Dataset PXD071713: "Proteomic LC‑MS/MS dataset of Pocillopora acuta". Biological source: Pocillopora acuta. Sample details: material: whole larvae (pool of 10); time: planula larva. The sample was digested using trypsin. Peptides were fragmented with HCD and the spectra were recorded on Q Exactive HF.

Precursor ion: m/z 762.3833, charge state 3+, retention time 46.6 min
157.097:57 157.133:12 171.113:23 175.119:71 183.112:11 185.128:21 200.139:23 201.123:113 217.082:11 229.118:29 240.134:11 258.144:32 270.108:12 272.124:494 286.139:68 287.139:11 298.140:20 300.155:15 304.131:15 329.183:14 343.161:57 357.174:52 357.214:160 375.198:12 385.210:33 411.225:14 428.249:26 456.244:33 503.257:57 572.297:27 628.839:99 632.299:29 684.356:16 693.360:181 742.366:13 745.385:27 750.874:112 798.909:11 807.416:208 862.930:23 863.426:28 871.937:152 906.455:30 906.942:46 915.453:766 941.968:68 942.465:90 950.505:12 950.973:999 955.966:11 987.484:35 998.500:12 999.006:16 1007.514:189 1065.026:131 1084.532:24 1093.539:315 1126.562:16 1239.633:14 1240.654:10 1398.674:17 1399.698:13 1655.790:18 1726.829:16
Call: VGDIASELDELRNQLEQAER
Probability correct: 99%
PTMs: none
Molecular formula: C94H157N29O37
Share of listed intensity explained: 94%
Bond coverage: 17 of 19
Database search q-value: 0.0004
Precursor neutral mass: 2284.128 Da
Residues whose order the peaks leave open: N13-Q14, A18-E19
Identified fragments: [(157.097, "b2"), (157.133, "IA-CO internal"), (175.119, "y1"), (185.128, "IA internal"), (201.123, "DI-CO internal"), (217.082, "SE internal"), (229.118, "DI internal"), (272.124, "b3"), (286.139, "GDI internal"), (300.155, "DIA internal"), (357.174, "GDIA internal"), (357.214, "a4"), (375.198, "y3"), (385.210, "b4"), (428.249, "a5"), (456.244, "b5"), (503.257, "y4"), (572.297, "y9++"), (628.839, "y10++"), (632.299, "y5"), (684.356, "y11-H2O++"), (693.360, "y11++"), (742.366, "y12-NH3++"), (745.385, "y6"), (750.874, "y12++"), (798.909, "y13-NH3++"), (807.416, "y13++"), (862.930, "y14-H2O++"), (863.426, "y14-NH3++"), (871.937, "y14++"), (906.455, "y15-H2O++"), (906.942, "y15-NH3++"), (915.453, "y15++"), (941.968, "y16-H2O++"), (942.465, "y16-NH3++"), (950.973, "y16++"), (987.484, "y8"), (998.500, "y17-H2O++"), (999.006, "y17-NH3++"), (1007.514, "y17++"), (1065.026, "y18++"), (1084.532, "y19-H2O++"), (1093.539, "y19++"), (1126.562, "y9-NH3"), (1239.633, "y10-NH3")]